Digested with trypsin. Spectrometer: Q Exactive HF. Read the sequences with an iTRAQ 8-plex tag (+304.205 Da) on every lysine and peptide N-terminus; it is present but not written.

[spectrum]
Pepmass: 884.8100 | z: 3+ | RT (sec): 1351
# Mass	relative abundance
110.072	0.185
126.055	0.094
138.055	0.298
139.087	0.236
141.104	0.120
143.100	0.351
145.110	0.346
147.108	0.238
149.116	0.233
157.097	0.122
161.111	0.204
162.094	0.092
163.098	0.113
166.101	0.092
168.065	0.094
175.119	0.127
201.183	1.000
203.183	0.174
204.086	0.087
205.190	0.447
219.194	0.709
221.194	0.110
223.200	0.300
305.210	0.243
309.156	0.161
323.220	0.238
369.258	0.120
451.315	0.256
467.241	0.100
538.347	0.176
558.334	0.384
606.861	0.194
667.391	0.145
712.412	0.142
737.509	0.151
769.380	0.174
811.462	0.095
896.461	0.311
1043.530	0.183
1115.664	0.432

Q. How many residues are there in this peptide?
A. Its length is 15 residues.

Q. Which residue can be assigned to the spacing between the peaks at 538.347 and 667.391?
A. The distance between the peaks is 129.044, which fits the residue mass of glutamate (E), 129.043.

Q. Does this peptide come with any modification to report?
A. Modifications to report: none.

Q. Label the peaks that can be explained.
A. y1 (451.315), y2 (538.347), y3 (667.391), y6 (896.461), y7 (1043.530), y11^2 (769.380), b1 (737.509), b1^2 (369.258), b4 (1115.664), b4^2 (558.334), b5^2 (606.861), b7^2 (712.412), internal NPP (309.156), tag ion (305.210)

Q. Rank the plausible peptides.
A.
1. KTYNPPNWFGGDESK 99%

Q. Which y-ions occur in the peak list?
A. y1, y2, y3, y6, y7 and y11.

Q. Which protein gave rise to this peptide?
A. Si:dkey-276j7.1 (A0A3Q1EX64), residues 101 to 115; the same sequence is also encoded elsewhere (other genes: 1).